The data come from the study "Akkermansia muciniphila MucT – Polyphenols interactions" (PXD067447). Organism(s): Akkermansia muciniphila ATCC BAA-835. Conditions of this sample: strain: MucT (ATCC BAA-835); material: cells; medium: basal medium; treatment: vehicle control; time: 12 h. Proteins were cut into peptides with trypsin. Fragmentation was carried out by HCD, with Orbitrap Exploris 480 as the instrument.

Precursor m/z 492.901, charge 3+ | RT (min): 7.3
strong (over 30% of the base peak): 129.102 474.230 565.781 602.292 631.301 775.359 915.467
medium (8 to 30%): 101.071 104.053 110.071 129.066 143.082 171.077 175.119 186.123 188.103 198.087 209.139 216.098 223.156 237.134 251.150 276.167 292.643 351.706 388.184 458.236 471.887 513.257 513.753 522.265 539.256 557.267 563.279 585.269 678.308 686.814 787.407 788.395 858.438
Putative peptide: NTMSQGAGKQPSDR
How sure: 0.99
Modified residues: none
Share of listed intensity explained: 66%
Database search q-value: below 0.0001
Fragment assignments: 474.230 [y(4)]; 565.781 [y(11)(2+)]; 631.301 [y(12)(2+)]; 602.292 [y(5)]; 915.467 [y(9)]; 458.236 [y(9)(2+)]; 216.098 [b(2)]; 188.103 [a(2)]; 787.407 [y(7)]; 513.753 [y(10)-NH3(2+)]; 175.119 [y(1)]; 101.071 [immonium Q]; 104.053 [immonium M]; 522.265 [y(10)(2+)]; 557.267 [y(11)-NH3(2+)]; 858.438 [y(8)]; 186.123 [internal GK]; 129.066 [internal GA]; 198.087 [b(2)-H2O]; 513.257 [y(10)-H2O(2+)]; 292.643 [y(5)-H2O(2+)]